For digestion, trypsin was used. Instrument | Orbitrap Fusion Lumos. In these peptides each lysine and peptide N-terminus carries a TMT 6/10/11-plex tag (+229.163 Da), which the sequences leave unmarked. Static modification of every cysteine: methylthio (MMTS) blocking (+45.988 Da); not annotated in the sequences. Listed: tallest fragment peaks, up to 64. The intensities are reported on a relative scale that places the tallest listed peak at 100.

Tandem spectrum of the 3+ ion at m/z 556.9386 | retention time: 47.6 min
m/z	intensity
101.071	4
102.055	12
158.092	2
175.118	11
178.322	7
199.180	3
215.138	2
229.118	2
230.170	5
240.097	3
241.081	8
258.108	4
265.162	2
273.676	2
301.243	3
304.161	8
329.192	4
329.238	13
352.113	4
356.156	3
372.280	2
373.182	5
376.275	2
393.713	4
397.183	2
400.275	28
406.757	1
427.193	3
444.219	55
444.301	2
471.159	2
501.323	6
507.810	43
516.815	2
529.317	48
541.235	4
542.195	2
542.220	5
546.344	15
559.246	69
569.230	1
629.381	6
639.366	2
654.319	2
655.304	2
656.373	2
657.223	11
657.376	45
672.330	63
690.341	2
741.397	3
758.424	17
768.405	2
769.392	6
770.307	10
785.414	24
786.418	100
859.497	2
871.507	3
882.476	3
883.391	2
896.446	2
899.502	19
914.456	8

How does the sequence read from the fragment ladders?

The neutral mass is 1667.794 Da for the 3+ precursor at m/z 556.9386.

y ladder, starting at 19.018 for water plus a proton, read from the C-terminus:
y1 175.118: +156.100 = R
y2 304.161: +129.043 = E
y3 471.159: +166.998 = S(+79.97)
y4 542.195: +71.036 = A
y5 657.223: +115.028 = D
y6 770.307: +113.084 = L/I
y7 883.391: +113.084 = L/I
The whole peptide (MH+) lies 785.41 above the last y ion, matching an unassigned stretch

For the b series, read from the N-terminus and start from a proton (1.007):
b1 329.238: +328.231 = V with the terminal +229.16
b2 400.275: +71.037 = A
b3 529.317: +129.042 = E
b4 657.376: +128.059 = Q
b5 786.418: +129.042 = E
b6 899.502: +113.084 = L/I

The match is VAEQELLDAS(ph)ER (calculated mass 1667.797 Da). Telling L from I takes more than these masses.

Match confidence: 0.99
Ions assigned: 786.42 b5, 559.25 y5-H3PO4, 672.33 y6-H3PO4, 444.22 y4-H3PO4, 529.32 b3, 657.38 b4, 400.28 b2, 785.41 y7-H3PO4, 899.50 b6, 758.42 a5, 329.24 b1, 102.06 immonium E, 175.12 y1, 657.22 y5, 770.31 y6, 914.46 y8-H3PO4, 304.16 y2, 769.39 b5-NH3, 629.38 a4, 501.32 a3, 373.18 y3-H3PO4, 230.17 cleaved tag, 258.11 internal EQ, 101.07 immonium Q, 871.51 a6, 240.10 internal EQ-H2O, 882.48 b6-NH3, 301.24 a1, 768.41 b5-H2O, 372.28 a2, 229.12 internal LD, 883.39 y7, 639.37 b4-H2O, 158.09 y1-NH3, 542.20 y4, 471.16 y3